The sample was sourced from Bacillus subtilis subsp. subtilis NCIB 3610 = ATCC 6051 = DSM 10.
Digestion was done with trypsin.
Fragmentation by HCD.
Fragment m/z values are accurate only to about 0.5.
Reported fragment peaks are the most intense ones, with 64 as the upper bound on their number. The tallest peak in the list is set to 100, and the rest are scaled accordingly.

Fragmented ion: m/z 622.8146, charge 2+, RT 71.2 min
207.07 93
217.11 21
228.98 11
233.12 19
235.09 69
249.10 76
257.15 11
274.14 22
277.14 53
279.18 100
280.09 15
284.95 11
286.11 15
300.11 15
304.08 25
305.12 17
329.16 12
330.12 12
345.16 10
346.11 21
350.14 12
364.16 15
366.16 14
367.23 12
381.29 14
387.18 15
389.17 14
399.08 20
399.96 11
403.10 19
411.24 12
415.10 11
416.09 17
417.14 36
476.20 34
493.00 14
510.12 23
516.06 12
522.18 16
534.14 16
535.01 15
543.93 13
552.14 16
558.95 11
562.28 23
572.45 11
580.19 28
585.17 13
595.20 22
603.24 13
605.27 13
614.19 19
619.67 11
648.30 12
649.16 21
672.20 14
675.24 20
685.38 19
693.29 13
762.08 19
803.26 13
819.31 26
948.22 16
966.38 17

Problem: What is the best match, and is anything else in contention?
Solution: YLSTDLWSFI, probability 99%

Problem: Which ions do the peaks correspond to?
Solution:
m/z 279.18: y2+
m/z 366.16: y3+
m/z 552.14: y4+
m/z 277.14: b2+
m/z 364.16: b3+
m/z 580.19: b5+
m/z 693.29: b6+
m/z 966.38: b8+
m/z 346.11: b3-H2O+
m/z 562.28: b5-H2O+
m/z 675.24: b6-H2O+
m/z 249.10: a2+

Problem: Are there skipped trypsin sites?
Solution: None present.

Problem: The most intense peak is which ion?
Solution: m/z 279.18 corresponds to y2+, i.e. the last 2 residues (FI), charge 1+.

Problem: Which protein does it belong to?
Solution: Probable cysteine synthase (ytkP, O34476), residues 302 to 311.